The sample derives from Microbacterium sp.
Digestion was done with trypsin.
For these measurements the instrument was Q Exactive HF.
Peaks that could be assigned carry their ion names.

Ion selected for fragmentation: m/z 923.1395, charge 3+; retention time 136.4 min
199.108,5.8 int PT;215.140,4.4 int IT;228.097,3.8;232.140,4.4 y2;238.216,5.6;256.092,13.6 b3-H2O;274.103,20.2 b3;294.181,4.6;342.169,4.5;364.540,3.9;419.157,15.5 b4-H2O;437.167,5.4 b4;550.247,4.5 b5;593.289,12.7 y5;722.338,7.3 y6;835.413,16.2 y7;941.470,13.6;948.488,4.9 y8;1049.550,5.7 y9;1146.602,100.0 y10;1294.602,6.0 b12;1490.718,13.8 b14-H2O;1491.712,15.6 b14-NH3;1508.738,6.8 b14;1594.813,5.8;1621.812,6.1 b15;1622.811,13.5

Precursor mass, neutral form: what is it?
First m/z − 1.00728, then × 3: 2766.397 Da.

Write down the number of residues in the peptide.
25 residues long.

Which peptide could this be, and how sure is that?
DGTYIGSLDRSEITIPTIIEMMVGR
Confidence in the match: 99%

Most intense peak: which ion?
m/z 1146.602 corresponds to y10, i.e. the last 10 residues (PTIIEMMVGR), charge 1+.

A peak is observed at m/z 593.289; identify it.
Assignment for m/z 593.289: y5, i.e. the last 5 residues (MMVGR), charge 1+.